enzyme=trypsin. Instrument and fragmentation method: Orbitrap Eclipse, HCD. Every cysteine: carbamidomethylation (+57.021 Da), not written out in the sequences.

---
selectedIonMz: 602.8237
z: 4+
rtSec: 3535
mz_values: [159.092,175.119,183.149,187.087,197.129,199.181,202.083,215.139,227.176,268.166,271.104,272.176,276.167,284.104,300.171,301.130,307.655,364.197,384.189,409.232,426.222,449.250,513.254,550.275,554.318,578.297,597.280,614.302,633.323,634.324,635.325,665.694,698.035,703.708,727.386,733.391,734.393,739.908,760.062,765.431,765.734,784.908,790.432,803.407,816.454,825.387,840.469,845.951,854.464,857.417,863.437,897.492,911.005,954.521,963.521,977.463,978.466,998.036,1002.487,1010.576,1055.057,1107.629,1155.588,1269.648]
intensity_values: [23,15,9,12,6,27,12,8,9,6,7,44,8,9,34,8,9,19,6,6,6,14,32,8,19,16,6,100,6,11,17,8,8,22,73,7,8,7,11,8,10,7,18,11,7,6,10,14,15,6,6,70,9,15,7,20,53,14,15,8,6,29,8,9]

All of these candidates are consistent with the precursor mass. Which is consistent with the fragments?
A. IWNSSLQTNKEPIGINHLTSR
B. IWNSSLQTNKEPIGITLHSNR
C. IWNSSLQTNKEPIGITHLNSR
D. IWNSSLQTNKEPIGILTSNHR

D: IWNSSLQTNKEPIGILTSNHR.

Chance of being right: 99%
Fragment matches:
y5	614.302
y6	727.386
y8	897.492
a2	272.176
b2	300.171
y4	513.254
y10	1107.629
int. IL-CO	199.181
Imm-W	159.092
y19³⁺	703.708
y10²⁺	554.318
y6²⁺	364.197
y14²⁺	790.432
b10-NH3²⁺	578.297
y1	175.119
y17²⁺	954.521
y15²⁺	854.464
y15-NH3²⁺	845.951
y18²⁺	998.036
y8²⁺	449.250
int. NS	202.083
y7	840.469
y20³⁺	765.734
y5²⁺	307.655
int. IL	227.176
y16²⁺	911.005
y9	1010.576
b10-NH3	1155.588
int. LT	215.139
int. WN	301.130
y18³⁺	665.694
y13²⁺	739.908
b14²⁺	784.908
y3	426.222
int. PIG	268.166
y5-NH3	597.280
y19²⁺	1055.057
int. LT-H2O	197.129